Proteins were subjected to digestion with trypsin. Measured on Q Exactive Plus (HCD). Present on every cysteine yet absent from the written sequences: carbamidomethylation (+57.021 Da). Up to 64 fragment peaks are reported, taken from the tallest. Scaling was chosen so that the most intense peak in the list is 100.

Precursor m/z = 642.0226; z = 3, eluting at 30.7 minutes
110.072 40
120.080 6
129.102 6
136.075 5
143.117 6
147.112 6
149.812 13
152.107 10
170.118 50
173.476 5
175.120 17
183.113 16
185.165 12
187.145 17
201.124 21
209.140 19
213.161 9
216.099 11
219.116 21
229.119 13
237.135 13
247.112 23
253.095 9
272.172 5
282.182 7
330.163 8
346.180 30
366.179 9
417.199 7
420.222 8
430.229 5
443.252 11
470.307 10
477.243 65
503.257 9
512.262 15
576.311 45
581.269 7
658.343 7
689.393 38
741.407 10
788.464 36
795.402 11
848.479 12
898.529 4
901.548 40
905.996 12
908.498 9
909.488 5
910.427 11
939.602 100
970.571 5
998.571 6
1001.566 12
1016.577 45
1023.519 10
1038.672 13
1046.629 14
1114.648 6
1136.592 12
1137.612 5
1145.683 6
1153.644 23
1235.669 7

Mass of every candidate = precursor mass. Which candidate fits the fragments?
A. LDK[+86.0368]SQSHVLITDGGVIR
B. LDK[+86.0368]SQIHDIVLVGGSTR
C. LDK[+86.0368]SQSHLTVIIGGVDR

Candidate B.

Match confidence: highly likely
Peak annotations: 110.072 = imm. H | 175.120 = y1+ | 185.165 = internal-IV-CO | 201.124 = a2+ | 213.161 = internal-IV | 216.099 = internal-SQ | 229.119 = b2+ | 253.095 = internal-HD | 366.179 = internal-IHD | 417.199 = internal-DK[+86.0368]S | 420.222 = y4+ | 430.229 = internal-K[+86.0368]SQ | 443.252 = b3+ | 477.243 = y5+ | 503.257 = b8-H2O++ | 512.262 = b8++ | 576.311 = y6+ | 658.343 = b5+ | 689.393 = y7+ | 741.407 = y14++ | 788.464 = y8+ | 848.479 = y15++ | 901.548 = y9+ | 905.996 = y16++ | 908.498 = b7+ | 998.571 = y10-H2O+ | 1016.577 = y10+ | 1023.519 = b8+ | 1136.592 = b9+ | 1153.644 = y11+ | 1235.669 = b10+